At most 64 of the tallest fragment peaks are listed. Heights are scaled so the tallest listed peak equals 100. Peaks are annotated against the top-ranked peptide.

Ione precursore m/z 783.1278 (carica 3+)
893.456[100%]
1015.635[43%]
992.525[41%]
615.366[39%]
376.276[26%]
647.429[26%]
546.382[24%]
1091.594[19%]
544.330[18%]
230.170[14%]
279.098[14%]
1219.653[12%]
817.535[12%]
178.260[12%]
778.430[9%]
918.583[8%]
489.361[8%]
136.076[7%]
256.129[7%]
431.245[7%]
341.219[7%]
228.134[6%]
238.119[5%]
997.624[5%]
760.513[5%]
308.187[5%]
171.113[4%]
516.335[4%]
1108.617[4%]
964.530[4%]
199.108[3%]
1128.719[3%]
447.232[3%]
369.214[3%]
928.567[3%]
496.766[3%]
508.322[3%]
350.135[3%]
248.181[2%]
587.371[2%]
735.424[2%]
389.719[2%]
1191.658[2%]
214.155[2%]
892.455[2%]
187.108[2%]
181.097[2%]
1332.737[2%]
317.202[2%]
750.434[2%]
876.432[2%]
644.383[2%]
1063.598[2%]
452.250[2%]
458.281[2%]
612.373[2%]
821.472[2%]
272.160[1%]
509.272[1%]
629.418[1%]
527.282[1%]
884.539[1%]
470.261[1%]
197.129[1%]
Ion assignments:
- 136.08: immonium Y
- 171.11: internal GL
- 181.10: internal PT-H2O
- 199.11: internal PT
- 228.13: internal NL
- 230.17: cleaved tag
- 238.12: internal PTG-H2O
- 256.13: internal PTG
- 272.16: internal TGL
- 279.10: internal YD
- 317.20: b1
- 341.22: internal VQL
- 350.14: internal AYD
- 369.21: internal LPTG
- 376.28: y1
- 431.25: b2
- 470.26: internal PTGLT
- 489.36: y2
- 508.32: y8++
- 516.34: a3
- 527.28: internal PTGLTG
- 544.33: b3
- 546.38: y3
- 587.37: a4
- 615.37: b4
- 629.42: y4-H2O
- 647.43: y4
- 750.43: a5
- 760.51: y5
- 778.43: b5
- 817.54: y6
- 876.43: b6-NH3
- 893.46: b6
- 918.58: y7
- 964.53: a7
- 992.53: b7
- 997.62: y8-H2O
- 1015.64: y8
- 1063.60: a8
- 1091.59: b8
- 1128.72: y9
- 1191.66: a9
- 1219.65: b9
- 1332.74: b10
Suggested sequence: [TMT6plex]-SNLAYDVVQLPTGLTGIK[TMT6plex] (about even); or [TMT6plex]-SNIAYDVVQLPTGLTGIK[TMT6plex] (about even)
Mass alone cannot separate the I and L versions.

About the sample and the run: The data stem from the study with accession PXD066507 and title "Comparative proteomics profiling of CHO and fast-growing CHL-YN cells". In terms of species, the sample is from Cricetulus griseus. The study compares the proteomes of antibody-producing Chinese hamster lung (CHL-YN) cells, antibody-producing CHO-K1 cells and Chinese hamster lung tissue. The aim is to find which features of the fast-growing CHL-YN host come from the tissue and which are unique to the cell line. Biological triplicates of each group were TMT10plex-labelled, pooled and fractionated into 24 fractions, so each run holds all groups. Experimental condition: tmt channels: CHO-K1-IgG cells, CHL-YN-IgG cells, lung tissue (triplicates); fraction: 12. The digesting enzyme was trypsin. MS2 spectra: HCD, acquired on Orbitrap Fusion Lumos.